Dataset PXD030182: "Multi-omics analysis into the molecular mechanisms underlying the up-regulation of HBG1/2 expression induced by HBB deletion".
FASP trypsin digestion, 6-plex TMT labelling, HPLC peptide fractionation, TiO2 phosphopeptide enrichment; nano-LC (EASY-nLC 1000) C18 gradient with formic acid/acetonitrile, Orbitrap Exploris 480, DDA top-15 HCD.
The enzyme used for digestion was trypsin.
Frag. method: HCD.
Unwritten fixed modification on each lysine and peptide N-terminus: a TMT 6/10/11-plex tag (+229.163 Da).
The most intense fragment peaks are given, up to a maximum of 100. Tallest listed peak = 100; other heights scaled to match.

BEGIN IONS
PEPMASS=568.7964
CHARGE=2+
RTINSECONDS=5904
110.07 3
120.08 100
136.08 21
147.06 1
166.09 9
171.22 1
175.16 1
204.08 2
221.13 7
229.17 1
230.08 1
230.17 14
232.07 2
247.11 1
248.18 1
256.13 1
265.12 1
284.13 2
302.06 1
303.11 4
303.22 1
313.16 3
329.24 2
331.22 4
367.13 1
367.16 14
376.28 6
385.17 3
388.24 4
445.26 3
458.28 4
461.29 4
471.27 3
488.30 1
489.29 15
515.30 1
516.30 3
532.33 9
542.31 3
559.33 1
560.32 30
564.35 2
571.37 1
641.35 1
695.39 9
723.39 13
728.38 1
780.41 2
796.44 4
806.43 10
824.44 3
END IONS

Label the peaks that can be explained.
166.09	y(1)
313.16	y(2)
331.22	b(1)
388.24	b(2)
489.29	b(3)
560.32	b(4)
723.39	b(5)
824.44	b(6)
471.27	b(3)-H2O
542.31	b(4)-H2O
806.43	b(6)-H2O
303.22	a(1)
461.29	a(3)
532.33	a(4)
695.39	a(5)
796.44	a(6)
247.11	int(YT-H2O)
265.12	int(YT)
120.08	F immonium
136.08	Y immonium
230.17	intact tag

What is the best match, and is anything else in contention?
{"TGTAYTFF": "99%"}

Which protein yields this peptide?
Probable ATP-dependent RNA helicase DDX5 (DDX5, P17844), residues 438 to 445.

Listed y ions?
y1 and y2.